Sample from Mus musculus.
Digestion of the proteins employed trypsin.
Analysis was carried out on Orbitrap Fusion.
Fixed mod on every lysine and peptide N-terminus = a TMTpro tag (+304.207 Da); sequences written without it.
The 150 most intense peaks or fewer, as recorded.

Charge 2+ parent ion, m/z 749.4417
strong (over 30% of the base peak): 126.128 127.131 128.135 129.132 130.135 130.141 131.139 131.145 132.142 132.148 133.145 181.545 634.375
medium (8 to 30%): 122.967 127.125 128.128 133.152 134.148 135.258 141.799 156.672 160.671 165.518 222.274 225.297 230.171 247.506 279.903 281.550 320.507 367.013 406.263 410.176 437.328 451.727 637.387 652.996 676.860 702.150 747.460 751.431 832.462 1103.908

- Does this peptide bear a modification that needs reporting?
  No modifications to list.

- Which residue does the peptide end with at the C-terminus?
  Lysine, symbol K.

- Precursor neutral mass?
  M = (m/z − 1.00728) × 2 = 1496.869 Da.

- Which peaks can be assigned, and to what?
  * 637.387 = y(3) +GEK
* 751.431 = y(4) +N
* 406.263 = b(1) +T
* 634.375 = b(3) +VE
* 747.460 = b(4) +I
* 126.128 = reporter ion
* 127.125 = reporter ion
* 127.131 = reporter ion
* 128.128 = reporter ion
* 128.135 = reporter ion
* 129.132 = reporter ion
* 130.135 = reporter ion
* 130.141 = reporter ion
* 131.139 = reporter ion
* 131.145 = reporter ion
* 132.142 = reporter ion
* 132.148 = reporter ion
* 133.145 = reporter ion
* 133.152 = reporter ion
* 134.148 = reporter ion

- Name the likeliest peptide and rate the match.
  TVEINGEK, 99%

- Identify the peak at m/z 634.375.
  That's b(3) at m/z 634.375, in other words the first 3 residues (TVE), charge 1+.

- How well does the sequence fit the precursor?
  Calculated m/z: 749.4421; error: -0.5 ppm.